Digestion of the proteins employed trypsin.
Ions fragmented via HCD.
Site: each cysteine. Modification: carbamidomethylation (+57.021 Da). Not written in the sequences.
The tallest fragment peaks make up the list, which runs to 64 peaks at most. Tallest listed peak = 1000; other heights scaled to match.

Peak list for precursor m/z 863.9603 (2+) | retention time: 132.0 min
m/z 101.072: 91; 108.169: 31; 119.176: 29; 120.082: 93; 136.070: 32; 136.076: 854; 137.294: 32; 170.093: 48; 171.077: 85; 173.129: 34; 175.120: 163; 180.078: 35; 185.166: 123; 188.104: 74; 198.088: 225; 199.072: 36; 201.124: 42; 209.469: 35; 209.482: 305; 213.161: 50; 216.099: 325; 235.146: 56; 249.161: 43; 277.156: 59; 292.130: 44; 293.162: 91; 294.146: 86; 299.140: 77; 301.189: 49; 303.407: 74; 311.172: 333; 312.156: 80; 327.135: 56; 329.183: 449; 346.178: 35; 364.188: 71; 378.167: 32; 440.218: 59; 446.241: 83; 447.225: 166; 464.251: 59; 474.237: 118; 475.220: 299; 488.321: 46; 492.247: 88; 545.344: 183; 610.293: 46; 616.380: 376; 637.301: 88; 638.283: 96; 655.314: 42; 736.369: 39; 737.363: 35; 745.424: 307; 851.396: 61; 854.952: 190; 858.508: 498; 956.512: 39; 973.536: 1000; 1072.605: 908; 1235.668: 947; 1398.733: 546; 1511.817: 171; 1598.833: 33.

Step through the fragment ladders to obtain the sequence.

The precursor, m/z 863.9603 with charge state 2+, has neutral mass 1725.906 Da.

y series read C-terminus first; origin at water plus a proton (19.018):
y1 175.120: +156.102 = R
y 488.321: +313.201 = a gap of unknown composition
y 545.344: +57.023 = G
y 616.380: +71.036 = A
y 745.424: +129.044 = E
y 858.508: +113.084 = L/I
y 973.536: +115.028 = D
y 1072.605: +99.069 = V
y 1235.668: +163.063 = Y
y 1398.733: +163.065 = Y
y 1511.817: +113.084 = L/I
Last y -> MH+ (whole peptide): 215.10 = a gap that could be N + T, or Q + S

b ladder, read from the N-terminal end, beginning with a proton (1.007):
b2 216.099: +215.092 = a gap that could be N + T, or Q + S
b3 329.183: +113.084 = L/I
b4 492.247: +163.064 = Y
b5 655.314: +163.067 = Y

Putting the steps together: <gap 215.092>LYYVDLEAG<gap 313.201>R. This is not a full sequence. Leu and Ile weigh the same, so both are written L.

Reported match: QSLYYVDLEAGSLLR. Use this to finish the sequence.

215.092 Da is QS, whose residues add up to 215.091.
313.201 Da is SLL, whose residues add up to 313.200.
Whole peptide: calculated 1725.894 Da, measured 1725.906.

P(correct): 99%
Fragment matches: 973.536 (y9); 1235.668 (y11); 1072.605 (y10); 136.076 (immonium Y); 1398.733 (y12); 858.508 (y8); 329.183 (b3); 616.380 (y6); 311.172 (b3-H2O); 216.099 (b2); 745.424 (y7); 475.220 (b4-NH3); 198.088 (b2-H2O); 854.952 (precursor-H2O²⁺); 545.344 (y5); 1511.817 (y13); 175.120 (y1); 474.237 (b4-H2O); 638.283 (b5-NH3); 101.072 (a1); 492.247 (b4); 637.301 (b5-H2O); 312.156 (b3-NH3); 299.140 (internal YY-CO); 188.104 (a2); 364.188 (internal SLY); 851.396 (b7-H2O); 277.156 (internal LY); 464.251 (a4); 440.218 (internal LYY); 327.135 (internal YY); 301.189 (a3); 488.321 (y4); 249.161 (internal LY-CO); 655.314 (b5); 201.124 (internal SL); 956.512 (y9-NH3); 736.369 (b6-H2O); 199.072 (b2-NH3); 346.178 (internal SLY-H2O); 173.129 (internal SL-CO); 378.167 (internal YVD)